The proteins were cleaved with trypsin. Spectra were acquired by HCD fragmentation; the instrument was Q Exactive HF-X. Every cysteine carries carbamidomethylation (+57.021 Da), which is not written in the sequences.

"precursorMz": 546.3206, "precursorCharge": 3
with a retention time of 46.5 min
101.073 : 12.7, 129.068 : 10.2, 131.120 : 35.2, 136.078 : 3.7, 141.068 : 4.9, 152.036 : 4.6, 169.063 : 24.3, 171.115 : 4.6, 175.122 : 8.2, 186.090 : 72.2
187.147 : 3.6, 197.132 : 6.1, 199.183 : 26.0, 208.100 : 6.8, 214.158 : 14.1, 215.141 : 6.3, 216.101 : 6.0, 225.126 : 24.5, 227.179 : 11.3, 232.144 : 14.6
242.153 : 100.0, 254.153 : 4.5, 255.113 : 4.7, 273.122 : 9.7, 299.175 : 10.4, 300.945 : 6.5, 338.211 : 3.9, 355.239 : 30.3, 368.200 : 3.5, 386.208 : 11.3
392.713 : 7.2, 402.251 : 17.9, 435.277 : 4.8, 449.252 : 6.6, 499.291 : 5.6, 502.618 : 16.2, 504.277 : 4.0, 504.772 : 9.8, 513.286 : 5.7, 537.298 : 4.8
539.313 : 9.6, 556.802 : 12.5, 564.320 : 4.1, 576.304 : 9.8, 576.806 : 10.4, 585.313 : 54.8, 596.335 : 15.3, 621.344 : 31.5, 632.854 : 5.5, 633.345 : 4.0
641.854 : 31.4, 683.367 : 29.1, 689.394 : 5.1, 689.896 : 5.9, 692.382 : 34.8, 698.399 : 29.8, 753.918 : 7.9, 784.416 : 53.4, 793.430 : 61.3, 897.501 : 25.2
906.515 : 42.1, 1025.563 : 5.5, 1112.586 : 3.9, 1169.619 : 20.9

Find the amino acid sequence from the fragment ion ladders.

The precursor ion (m/z 546.3206, charge 3+) has a neutral mass of 1635.940 Da.

y ladder, starting at 19.018 for water plus a proton, read from the C-terminus:
y1 175.122: +156.104 = R
y2 232.144: +57.022 = G
y4 402.251: +170.107 = perhaps A + V, or G + L/I (order unknown)
y5 539.313: +137.062 = H
y6 596.335: +57.022 = G
y7 683.367: +87.032 = S
y8 784.416: +101.049 = T
y9 897.501: +113.085 = L/I
y10 1025.563: +128.062 = Q
y11 1112.586: +87.023 = S
y12 1169.619: +57.033 = G
Delta mass, final y ion to intact peptide (MH+): 467.33 = residues left unassigned

With a proton (1.007) as the starting point, the b ladder from the N-terminus reads:
b2 242.153: +241.146 = perhaps L/I + Q (order unknown)
b3 355.239: +113.086 = L/I

Given the precursor mass, the b ion at 355.239 and the y ion at 1169.619 break bonds that are 113.10 apart: L/I

What the steps support is [gap 241.146]LLGSQLTSGH[gap 170.107]GR; they leave the rest open. Any L could be I.

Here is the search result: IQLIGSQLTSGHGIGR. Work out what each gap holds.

241.146: IQ, 241.143 by calculation
170.107: GI, 170.106 by calculation
Whole peptide: calculated 1635.906 Da, measured 1635.940.

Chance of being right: 90%
Fragment ions:
175.122 → y1
232.144 → y2
402.251 → y4
539.313 → y5
596.335 → y6
683.367 → y7
784.416 → y8
392.713 → y8^2
897.501 → y9
449.252 → y9^2
1025.563 → y10
513.286 → y10^2
1112.586 → y11
556.802 → y11^2
1169.619 → y12
585.313 → y12^2
641.854 → y13^2
698.399 → y14^2
242.153 → b2
355.239 → b3
504.277 → y10-18^2
504.772 → y10-17^2
576.304 → y12-18^2
632.854 → y13-18^2
633.345 → y13-17^2
689.394 → y14-18^2
753.918 → y15-17^2
225.126 → b2-17
338.211 → b3-17
214.158 → a2
171.115 → internal IG
187.147 → internal LT-28
197.132 → internal LT-18
199.183 → internal LI-28
215.141 → internal LT
216.101 → internal SQ
227.179 → internal LI
255.113 → internal GSQ-18
273.122 → internal GSQ
386.208 → internal IGSQ
101.073 → imm(Q)
576.806 → y12-18^2 13C
689.896 → y14-18^2 13C
Probably co-isolated: GQLTAGEFLR (2+, m/z 546.30): b2 186.090, b3 299.175, y3 435.277, y4 564.320, y5 621.344, y6 692.382, y7 793.430, y8 906.515